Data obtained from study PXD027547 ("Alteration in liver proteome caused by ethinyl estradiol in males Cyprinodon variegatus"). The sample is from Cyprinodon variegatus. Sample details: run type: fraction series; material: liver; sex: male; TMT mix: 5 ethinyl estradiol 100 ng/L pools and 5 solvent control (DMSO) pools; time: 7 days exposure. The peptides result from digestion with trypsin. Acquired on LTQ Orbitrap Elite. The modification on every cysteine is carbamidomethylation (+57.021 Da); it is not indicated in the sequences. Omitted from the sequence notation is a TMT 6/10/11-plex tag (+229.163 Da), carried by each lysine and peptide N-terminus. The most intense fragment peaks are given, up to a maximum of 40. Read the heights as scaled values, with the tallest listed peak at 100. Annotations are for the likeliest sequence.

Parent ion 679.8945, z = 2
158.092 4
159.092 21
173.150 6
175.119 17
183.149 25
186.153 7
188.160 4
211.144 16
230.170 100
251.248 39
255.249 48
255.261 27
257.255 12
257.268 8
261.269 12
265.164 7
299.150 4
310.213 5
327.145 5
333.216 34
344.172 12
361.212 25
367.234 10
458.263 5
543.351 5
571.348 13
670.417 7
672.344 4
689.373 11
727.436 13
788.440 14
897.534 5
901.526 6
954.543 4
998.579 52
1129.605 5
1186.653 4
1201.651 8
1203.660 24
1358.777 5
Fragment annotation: 230.170 [whole tag], 333.216 [a1], 361.212 [b1], 159.092 [imm(W)], 175.119 [y1], 788.440 [y7], 727.436 [b5], 571.348 [b3], 344.172 [y2-NH3], 689.373 [y6], 367.234 [PIVG internal], 670.417 [b4], 901.526 [y8], 1358.777 [precursor], 310.213 [PIV internal], 458.263 [b2], 543.351 [a3], 672.344 [y6-NH3], 158.092 [y1-NH3]
Proposed sequence: MPIVGLGTWR [almost certain]
Molecular formula: C60[13C]4H104N15[15N]O14S | Mass error: +0.1 ppm | Matched intensity: 49% | Bond coverage: 6 of 9 | Organism: Cyprinodon variegatus | Neutral mass: 1357.774 Da | Order not shown by the fragments: L6-W9